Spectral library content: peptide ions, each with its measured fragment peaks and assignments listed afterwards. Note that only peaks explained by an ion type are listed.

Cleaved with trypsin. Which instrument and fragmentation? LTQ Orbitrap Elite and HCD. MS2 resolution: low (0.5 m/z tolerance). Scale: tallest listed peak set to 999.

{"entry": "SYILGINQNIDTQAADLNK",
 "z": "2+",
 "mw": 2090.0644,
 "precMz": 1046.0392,
 "ms2": {"1615.89": [495, "y15+ M+1"], "1614.86": [481, "y15+"], "1445.79": [560, "y13+ M+1"], "1444.79": [710, "y13+"], "1203.72": [280, "y11+ M+1"], "1202.59": [414, "y11+"], "1088.57": [335, "y10+"], "976.51": [361, "y9+ M+1"], "975.49": [742, "y9+"], "864.68": [667, "y16++"], "860.49": [466, "y8+"], "631.32": [347, "y6+"], "560.30": [323, "y5+"], "534.33": [451, "b5+"], "516.28": [521, "b5-H2O+"], "489.20": [401, "y4+"], "364.20": [952, "b3+"], "261.11": [320, "y2+"], "251.11": [999, "b2+"], "223.12": [511, "a2+"]}}
Posterior probability: 99%

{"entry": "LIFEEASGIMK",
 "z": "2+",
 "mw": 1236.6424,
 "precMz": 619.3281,
 "ms2": {"1012.48": [417, "y9+ M+1"], "1011.51": [999, "y9+"], "865.44": [135, "y8+ M+1"], "864.52": [333, "y8+"], "736.38": [92, "y7+ M+1"], "735.43": [293, "y7+"], "610.41": [92, "precursor-H2O++"], "607.49": [76, "y6+ M+1"], "606.41": [154, "y6+"], "535.32": [113, "y5+"], "506.22": [164, "y9++"], "448.21": [74, "y4+"], "278.14": [94, "y2+"], "227.13": [377, "b2+"], "199.22": [851, "a2+"], "129.12": [127, "y1-H2O+"], "120.09": [273, "immonium F"]}}
Posterior probability: 99%

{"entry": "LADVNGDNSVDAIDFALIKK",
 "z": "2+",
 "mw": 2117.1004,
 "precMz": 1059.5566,
 "ms2": {"1606.91": [260, "y15+ M+1"], "1605.90": [272, "y15+"], "1433.89": [215, "y13+"], "1320.94": [232, "y12+ M+1"], "1319.88": [250, "y12+"], "1215.71": [157, "y11-NH3+"], "1134.74": [270, "y10+ M+1"], "1133.74": [356, "y10+"], "1100.61": [174, "b11+"], "1051.37": [344, "precursor-NH3++"], "1018.63": [403, "y9+"], "910.28": [173, "y17++"], "860.64": [272, "y16++"], "851.45": [153, "y16-H2O++"], "835.56": [216, "y7+ M+1"], "834.50": [329, "y7+"], "720.52": [181, "y6+ M+1"], "719.60": [322, "y6+"], "685.33": [152, "b7+"], "572.42": [241, "y5+"], "513.30": [157, "b5+"], "501.35": [238, "y4+"], "388.27": [266, "y3+"], "371.24": [369, "a4+ or y3-NH3+"], "300.23": [999, "b3+"], "275.24": [412, "y2+"], "185.14": [238, "b2+"]}}
Posterior probability: 99%

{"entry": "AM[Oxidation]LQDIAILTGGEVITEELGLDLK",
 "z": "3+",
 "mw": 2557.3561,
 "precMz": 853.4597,
 "ms2": {"1472.84": [231, "y14+"], "1230.67": [221, "y11+ M+1"], "1229.80": [257, "y11+"], "1131.71": [412, "y10+ M+1"], "1130.69": [937, "y10+"], "1017.61": [999, "y9+"], "985.60": [368, "b9+"], "916.51": [399, "y8+"], "873.53": [341, "b8+ M+1"], "872.56": [560, "b8+"], "855.58": [262, "b8-NH3+"], "787.43": [384, "y7+ or y15++"], "771.39": [290, "b15++"], "759.44": [422, "b7+"], "688.40": [309, "b6+"], "658.38": [393, "y6+"], "545.30": [381, "y5+"], "493.55": [247, "b9++"], "375.31": [420, "y3+"], "260.26": [426, "y2+"], "219.14": [385, "b2+"]}}
Posterior probability: 99%

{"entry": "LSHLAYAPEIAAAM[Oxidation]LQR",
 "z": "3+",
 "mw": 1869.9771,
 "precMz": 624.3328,
 "ms2": {"983.64": [349, "b9+ M+1"], "982.56": [999, "b9+"], "889.58": [243, "y8+"], "777.49": [325, "y7+ M+1"], "776.46": [929, "y7+"], "757.42": [360, "b7+ M+1"], "756.45": [964, "b7+"], "706.34": [344, "y6+ M+1"], "705.38": [920, "y6+"], "685.43": [266, "b6+"], "635.33": [242, "y5+ M+1"], "634.42": [665, "y5+"], "619.26": [225, "b12++"], "584.02": [282, "b11++"], "563.25": [344, "y4+"], "558.38": [237, "y10++"], "548.47": [398, "b10++"], "522.35": [195, "b5+"], "491.96": [412, "b9++"], "451.17": [165, "b4+"], "427.31": [298, "b8++"], "285.24": [248, "y2-H2O+"], "158.13": [185, "y1-NH3+"]}}
Posterior probability: 99%

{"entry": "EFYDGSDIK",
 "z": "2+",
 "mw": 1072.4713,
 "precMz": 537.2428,
 "ms2": {"798.44": [137, "y7+ M+1"], "797.44": [415, "y7+"], "635.35": [213, "y6+ M+1"], "634.35": [875, "y6+"], "617.30": [62, "y6-NH3+"], "616.34": [54, "y6-H2O+"], "520.22": [89, "y5+ M+1"], "519.30": [206, "y5+"], "399.20": [191, "y7++"], "375.14": [128, "y3+"], "357.16": [66, "y3-H2O+"], "277.17": [114, "b2+"], "260.18": [209, "y2+"], "259.03": [93, "b2-H2O+"], "249.10": [406, "a2+"], "147.06": [125, "y1+"], "135.99": [999, "immonium Y"], "129.08": [54, "y1-H2O+"], "120.11": [102, "immonium F"]}}
Posterior probability: 99%